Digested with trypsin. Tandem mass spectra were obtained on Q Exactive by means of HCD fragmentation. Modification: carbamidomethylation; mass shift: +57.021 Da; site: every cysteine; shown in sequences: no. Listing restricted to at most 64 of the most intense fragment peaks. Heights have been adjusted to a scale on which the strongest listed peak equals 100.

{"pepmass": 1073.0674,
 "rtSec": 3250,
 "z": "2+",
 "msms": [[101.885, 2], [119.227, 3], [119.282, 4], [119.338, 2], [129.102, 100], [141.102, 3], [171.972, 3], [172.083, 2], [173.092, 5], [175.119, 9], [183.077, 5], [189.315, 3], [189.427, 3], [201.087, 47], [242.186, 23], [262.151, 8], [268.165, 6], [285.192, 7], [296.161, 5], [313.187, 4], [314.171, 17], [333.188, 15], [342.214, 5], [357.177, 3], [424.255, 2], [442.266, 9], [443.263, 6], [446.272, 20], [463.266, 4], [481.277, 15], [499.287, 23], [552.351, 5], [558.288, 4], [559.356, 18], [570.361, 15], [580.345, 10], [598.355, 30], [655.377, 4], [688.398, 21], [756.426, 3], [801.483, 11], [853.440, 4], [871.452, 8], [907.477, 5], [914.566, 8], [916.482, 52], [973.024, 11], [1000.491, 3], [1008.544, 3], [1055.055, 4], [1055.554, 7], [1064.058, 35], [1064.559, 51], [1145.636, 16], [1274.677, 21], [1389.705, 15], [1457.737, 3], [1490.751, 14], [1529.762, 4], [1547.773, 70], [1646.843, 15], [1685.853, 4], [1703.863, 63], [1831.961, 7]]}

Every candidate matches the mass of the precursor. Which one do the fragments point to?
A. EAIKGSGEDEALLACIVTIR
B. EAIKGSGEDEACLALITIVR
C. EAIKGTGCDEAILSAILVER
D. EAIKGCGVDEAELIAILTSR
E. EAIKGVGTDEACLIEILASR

E (EAIKGVGTDEACLIEILASR).

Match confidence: very strong, 99%
Matched peaks: 1547.77 -> y14 | 1703.86 -> y16 | 916.48 -> y17++ | 1064.56 -> precursor-NH3++ | 201.09 -> b2 | 1064.06 -> precursor-H2O++ | 598.36 -> b6 | 499.29 -> b5 | 242.19 -> IK internal | 1274.68 -> y11 | 688.40 -> y6 | 446.27 -> y4 | 559.36 -> y5 | 314.17 -> b3 | 1145.64 -> y10 | 333.19 -> y3 | 481.28 -> b5-H2O | 1646.84 -> y15 | 1389.71 -> y12 | 570.36 -> a6 | 1490.75 -> y13 | 973.02 -> y18++ | 801.48 -> y7 | 580.35 -> b6-H2O | 442.27 -> b4 | 175.12 -> y1 | 914.57 -> y8 | 262.15 -> y2 | 871.45 -> b9 | 1831.96 -> y17 | 285.19 -> KGV internal | 183.08 -> b2-H2O | 173.09 -> a2 | 907.48 -> y17-H2O++ | 296.16 -> b3-H2O | 342.21 -> KGVG internal | 655.38 -> b7 | 853.44 -> b9-H2O | 1529.76 -> y14-H2O | 1685.85 -> y16-H2O | 756.43 -> b8 | 1008.54 -> y19++ | 1457.74 -> b14 | 1000.49 -> b10 | 424.26 -> b4-H2O